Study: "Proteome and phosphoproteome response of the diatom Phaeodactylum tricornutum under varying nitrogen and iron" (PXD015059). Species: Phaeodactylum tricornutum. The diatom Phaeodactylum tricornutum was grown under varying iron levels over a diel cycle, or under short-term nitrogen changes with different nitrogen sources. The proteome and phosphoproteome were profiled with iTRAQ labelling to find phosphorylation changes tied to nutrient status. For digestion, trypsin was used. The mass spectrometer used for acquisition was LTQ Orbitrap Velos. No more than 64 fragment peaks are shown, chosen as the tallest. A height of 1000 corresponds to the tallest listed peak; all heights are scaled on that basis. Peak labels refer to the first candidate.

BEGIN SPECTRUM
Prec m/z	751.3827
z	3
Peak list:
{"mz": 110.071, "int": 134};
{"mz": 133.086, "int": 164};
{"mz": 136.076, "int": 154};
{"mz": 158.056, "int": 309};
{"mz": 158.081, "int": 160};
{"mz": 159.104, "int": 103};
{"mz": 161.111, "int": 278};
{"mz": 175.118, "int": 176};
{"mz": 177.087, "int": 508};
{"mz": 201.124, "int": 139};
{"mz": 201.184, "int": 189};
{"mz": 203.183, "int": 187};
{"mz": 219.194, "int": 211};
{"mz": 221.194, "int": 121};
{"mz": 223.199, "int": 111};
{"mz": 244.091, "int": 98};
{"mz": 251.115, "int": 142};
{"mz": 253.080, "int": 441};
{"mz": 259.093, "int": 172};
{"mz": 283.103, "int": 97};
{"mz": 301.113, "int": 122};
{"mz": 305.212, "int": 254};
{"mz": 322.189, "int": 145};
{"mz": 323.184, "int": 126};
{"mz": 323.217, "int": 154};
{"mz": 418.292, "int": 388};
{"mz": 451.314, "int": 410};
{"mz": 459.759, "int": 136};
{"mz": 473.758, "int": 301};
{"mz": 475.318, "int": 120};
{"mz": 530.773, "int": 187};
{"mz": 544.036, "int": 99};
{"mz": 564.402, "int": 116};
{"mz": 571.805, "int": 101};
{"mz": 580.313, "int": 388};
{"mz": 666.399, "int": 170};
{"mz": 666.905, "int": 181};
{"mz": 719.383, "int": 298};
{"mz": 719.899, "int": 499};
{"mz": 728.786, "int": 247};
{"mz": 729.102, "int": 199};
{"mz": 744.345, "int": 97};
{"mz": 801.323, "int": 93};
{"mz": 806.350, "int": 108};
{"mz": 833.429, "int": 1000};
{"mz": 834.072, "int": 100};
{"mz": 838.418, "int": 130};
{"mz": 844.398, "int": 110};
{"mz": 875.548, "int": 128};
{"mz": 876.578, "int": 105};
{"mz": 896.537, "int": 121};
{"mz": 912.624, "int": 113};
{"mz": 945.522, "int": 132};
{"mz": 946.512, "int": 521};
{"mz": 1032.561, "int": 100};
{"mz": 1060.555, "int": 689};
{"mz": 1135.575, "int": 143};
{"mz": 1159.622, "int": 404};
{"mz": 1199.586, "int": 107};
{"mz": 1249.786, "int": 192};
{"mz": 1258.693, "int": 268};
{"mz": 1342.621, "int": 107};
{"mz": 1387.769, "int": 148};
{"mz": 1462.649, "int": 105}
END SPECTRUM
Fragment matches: [(177.09, "y(2)"), (283.10, "internal-EGN-H2O"), (301.11, "internal-EGN"), (305.21, "whole tag"), (418.29, "b(1)"), (475.32, "b(2)"), (719.38, "b(4)"), (833.43, "b(5)"), (946.51, "b(6)"), (1032.56, "a(7)"), (1060.56, "b(7)"), (1159.62, "b(8)"), (1258.69, "b(9)")]
ID: [+304.2054]-LGEDNINVVEGNEQFISA (firm)
Modifications: an iTRAQ 8-plex tag on the N-terminus
Molecular formula: C90[13C]7H154N25[15N]O35
Calculated monoisotopic mass: 2251.1275 Da
Intensity explained: 35%
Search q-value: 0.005
Protein: Serine protease 1 (PRSS1, P00760)
Location: 73-90
Protein's organism: Bos taurus
Measured neutral mass: 2251.126 Da
Cleavage: one end was not made by the enzyme
Order not fixed by the main ion series: E3-D4, E10-I16, S17-A18